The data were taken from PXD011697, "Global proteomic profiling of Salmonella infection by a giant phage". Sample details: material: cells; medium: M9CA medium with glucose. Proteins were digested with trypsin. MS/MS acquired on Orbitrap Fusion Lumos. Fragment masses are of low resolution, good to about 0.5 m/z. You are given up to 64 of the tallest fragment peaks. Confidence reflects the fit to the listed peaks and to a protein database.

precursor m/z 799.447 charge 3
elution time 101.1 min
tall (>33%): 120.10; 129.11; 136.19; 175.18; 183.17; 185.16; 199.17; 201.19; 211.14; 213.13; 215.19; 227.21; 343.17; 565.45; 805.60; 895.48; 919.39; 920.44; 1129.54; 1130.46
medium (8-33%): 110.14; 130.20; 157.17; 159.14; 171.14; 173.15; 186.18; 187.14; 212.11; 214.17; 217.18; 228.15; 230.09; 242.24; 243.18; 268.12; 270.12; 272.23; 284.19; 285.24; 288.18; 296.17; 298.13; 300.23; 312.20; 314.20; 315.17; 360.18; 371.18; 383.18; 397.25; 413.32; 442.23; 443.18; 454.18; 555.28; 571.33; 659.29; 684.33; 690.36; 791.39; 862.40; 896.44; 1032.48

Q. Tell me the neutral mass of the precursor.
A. The expression (m/z − 1.00728) × 3 evaluates to 2395.319 Da.

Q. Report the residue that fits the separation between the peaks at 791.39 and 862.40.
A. Taking the difference yields 71.01, in agreement with alanine (A), residue mass 71.04.

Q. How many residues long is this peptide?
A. 23 residues in total.

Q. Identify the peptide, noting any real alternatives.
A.
1) ATGLVLEATGLQLPLGATC[Carbamidomethyl]IIER (99%)

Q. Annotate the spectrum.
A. y1-18 at 157.17, b2 at 173.15, y1 at 175.18, b3 at 230.09, b4 at 343.17, b5 at 442.23, b6 at 555.28, y10^2+ at 565.45, b7 at 684.33, y5 at 690.36, y6 at 791.39, y7 at 862.40, b10-18 at 895.48, b10-18 isotope at 896.44, y8 at 919.39, y8 isotope at 920.44, y9 at 1032.48, y10 at 1129.54, y10 isotope at 1130.46

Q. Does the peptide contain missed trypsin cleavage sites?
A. The peptide contains none.

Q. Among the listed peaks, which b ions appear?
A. b2, b3, b4, b5, b6 and b7.

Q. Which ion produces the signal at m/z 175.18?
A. Ion y1 is the peak at m/z 175.18: the last residue (R), charge 1+.

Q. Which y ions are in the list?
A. y1, y5, y6, y7, y8, y9 and y10.